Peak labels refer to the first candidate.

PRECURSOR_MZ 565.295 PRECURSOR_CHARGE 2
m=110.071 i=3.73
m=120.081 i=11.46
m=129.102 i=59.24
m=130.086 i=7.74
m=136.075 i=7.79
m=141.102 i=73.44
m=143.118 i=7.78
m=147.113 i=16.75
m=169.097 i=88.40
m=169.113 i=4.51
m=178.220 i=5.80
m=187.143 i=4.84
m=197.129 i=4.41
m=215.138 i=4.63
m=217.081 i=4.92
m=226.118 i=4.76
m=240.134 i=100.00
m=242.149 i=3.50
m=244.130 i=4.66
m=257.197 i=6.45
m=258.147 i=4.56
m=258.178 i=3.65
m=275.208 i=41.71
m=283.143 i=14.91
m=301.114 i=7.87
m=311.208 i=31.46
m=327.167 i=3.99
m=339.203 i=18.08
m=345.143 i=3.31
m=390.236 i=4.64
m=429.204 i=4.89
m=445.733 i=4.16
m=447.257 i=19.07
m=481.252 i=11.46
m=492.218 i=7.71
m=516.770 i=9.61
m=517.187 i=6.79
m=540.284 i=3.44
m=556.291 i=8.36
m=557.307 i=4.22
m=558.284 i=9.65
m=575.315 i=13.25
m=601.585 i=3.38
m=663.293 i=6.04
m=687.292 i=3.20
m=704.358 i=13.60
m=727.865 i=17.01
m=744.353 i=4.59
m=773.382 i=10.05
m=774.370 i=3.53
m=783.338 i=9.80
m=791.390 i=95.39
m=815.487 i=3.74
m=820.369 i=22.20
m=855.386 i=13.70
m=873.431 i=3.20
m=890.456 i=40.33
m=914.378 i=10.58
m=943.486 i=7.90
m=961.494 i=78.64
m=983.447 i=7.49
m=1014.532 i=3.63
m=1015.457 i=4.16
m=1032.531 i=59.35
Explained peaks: 147.113 (y_1); 275.208 (y_2); 390.236 (y_3); 447.257 (y_4); 575.315 (y_5); 704.358 (y_6); 791.390 (y_7); 890.456 (y_8); 445.733 (y_8²⁺); 961.494 (y_9); 481.252 (y_9²⁺); 1032.531 (y_10); 516.770 (y_10²⁺); 169.097 (b_2); 240.134 (b_3); 339.203 (b_4); 855.386 (b_9); 129.102 (y_1-H2O); 130.086 (y_1-NH3); 257.197 (y_2-H2O); 258.178 (y_2-NH3); 557.307 (y_5-H2O); 558.284 (y_5-NH3); 773.382 (y_7-H2O); 774.370 (y_7-NH3); 873.431 (y_8-NH3); 943.486 (y_9-H2O); 141.102 (a_2); 311.208 (a_4); 556.291 (prec-H2O²⁺); 217.081 (internal SE); 242.149 (internal AAV); 244.130 (internal DK); 258.147 (internal AVS); 301.114 (internal QGD); 345.143 (internal SEQ)
Candidates:
* PAAVSEQGDKK - 99%
Chemical formula: C47H80N14O18
Monoisotopic mass: 1128.5775 Da
Share of listed intensity explained: 82%
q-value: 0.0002
Cleavage: one end was not made by the enzyme

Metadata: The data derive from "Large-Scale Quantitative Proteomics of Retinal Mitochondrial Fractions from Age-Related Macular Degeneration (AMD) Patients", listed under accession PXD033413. Origin (species): Homo sapiens. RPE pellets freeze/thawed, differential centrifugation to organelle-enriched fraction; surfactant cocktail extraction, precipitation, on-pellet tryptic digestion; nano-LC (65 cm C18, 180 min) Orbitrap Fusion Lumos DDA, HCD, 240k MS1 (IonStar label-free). Proteins were digested with trypsin. The mass spectrometer was Orbitrap Fusion Lumos.